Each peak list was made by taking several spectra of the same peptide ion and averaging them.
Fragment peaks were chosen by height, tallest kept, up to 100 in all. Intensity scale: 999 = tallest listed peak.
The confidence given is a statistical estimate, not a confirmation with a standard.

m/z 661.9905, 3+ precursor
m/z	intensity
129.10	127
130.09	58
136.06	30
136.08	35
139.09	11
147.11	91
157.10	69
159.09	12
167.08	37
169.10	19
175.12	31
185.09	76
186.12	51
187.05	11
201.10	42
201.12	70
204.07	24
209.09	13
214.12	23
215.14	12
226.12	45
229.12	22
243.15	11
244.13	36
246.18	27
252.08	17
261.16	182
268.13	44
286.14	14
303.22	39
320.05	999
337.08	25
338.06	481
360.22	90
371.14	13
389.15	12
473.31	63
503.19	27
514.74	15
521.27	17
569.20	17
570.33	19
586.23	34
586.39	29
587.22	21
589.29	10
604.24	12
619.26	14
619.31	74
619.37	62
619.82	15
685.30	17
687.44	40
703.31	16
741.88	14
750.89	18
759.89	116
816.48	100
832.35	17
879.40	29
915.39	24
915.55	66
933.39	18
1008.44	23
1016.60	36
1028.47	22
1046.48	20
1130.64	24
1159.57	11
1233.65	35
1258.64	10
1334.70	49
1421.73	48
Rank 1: T(+79.97)QRPSTCNTVETLLVNK
Assignment confidence: more likely than not, 75%
Competing matches: TQRPS(+79.97)TCNTVETLLVNK - less likely, 20%; TQRPST(+79.97)CNTVETLLVNK - less likely, 5%
Same sequence; the site is what is uncertain.
Organism: Escherichia coli
Marked peaks, taking the likeliest candidate:
147.11 y1
261.16 y2
360.22 y3
473.31 y4
586.39 y5
687.44 y6
816.48 y7
915.55 y8
1016.60 y9
1130.64 y10
1233.65 y11
1334.70 y12
1421.73 y13
759.89 y14^2
129.10 y1-H2O
130.09 y1-NH3
243.15 y2-H2O
244.13 y2-NH3
750.89 y14-H2O^2
268.13 internal-PST-H2O
286.14 internal-PST
389.15 internal-PSTC
503.19 internal-PSTCN
604.24 internal-PSTCNT

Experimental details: The analysed material came from Escherichia coli. Fragmentation type: HCD.